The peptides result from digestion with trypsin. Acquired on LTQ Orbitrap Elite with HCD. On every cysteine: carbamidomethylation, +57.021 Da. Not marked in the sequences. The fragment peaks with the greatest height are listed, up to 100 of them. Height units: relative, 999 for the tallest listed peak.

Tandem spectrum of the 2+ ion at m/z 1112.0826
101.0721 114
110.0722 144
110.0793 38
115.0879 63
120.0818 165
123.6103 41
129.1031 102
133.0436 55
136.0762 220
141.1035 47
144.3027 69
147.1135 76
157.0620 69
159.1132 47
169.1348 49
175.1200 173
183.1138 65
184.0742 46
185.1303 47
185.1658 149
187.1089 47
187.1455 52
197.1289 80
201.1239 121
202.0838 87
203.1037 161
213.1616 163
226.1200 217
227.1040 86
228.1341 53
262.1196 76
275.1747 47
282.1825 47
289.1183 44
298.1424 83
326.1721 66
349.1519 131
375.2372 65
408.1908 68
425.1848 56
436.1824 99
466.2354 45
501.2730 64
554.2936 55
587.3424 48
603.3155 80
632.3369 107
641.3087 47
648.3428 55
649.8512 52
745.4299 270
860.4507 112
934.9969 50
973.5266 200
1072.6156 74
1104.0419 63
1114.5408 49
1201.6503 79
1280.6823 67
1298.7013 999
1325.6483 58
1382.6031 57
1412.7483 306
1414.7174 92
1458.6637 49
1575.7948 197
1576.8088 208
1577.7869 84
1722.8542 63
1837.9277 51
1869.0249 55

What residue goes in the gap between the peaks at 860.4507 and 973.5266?
Gap of 113.0759 observed, consistent with residue mass 113.0841 for leucine or isoleucine (L/I).

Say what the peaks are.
{"y1": 175.1200, "y3": 375.2372, "y5": 632.3369, "y6": 745.4299, "y7": 860.4507, "y8": 973.5266, "y9": 1072.6156, "y10": 1201.6503, "y11": 1298.7013, "y11 2+": 649.8512, "y12": 1412.7483, "y13": 1575.7948, "y14": 1722.8542, "b2": 213.1616, "b5": 501.2730, "b6": 648.3428, "y11-H2O": 1280.6823, "b3-H2O": 282.1825, "a2": 185.1658, "int(LS-H2O)": 183.1138, "int(SN-H2O)": 184.0742, "int(LS)": 201.1239, "int(SN)": 202.0838, "int(PE)": 227.1040, "int(NF)": 262.1196, "int(SSN)": 289.1183, "int(PEV)": 326.1721, "int(SNF)": 349.1519, "int(NFY)": 425.1848, "int(SSNF)": 436.1824, "imm. Q": 101.0721, "imm. F": 120.0818, "imm. Y": 136.0762, "y13 isotope": 1576.8088}

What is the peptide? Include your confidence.
VLSSNFYNPEVLDIQESLR, 90%

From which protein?
Metalloaminopeptidase (LAP41, A0A1D8PJE0), residues 358 to 376.

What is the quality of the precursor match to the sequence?
Calculated m/z 1112.0682 implies an error of +12.9 ppm.

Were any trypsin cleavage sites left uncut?
It has none.

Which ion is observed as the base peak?
At m/z 1298.7013: y11, corresponding to the last 11 residues (PEVLDIQESLR), charge 1+.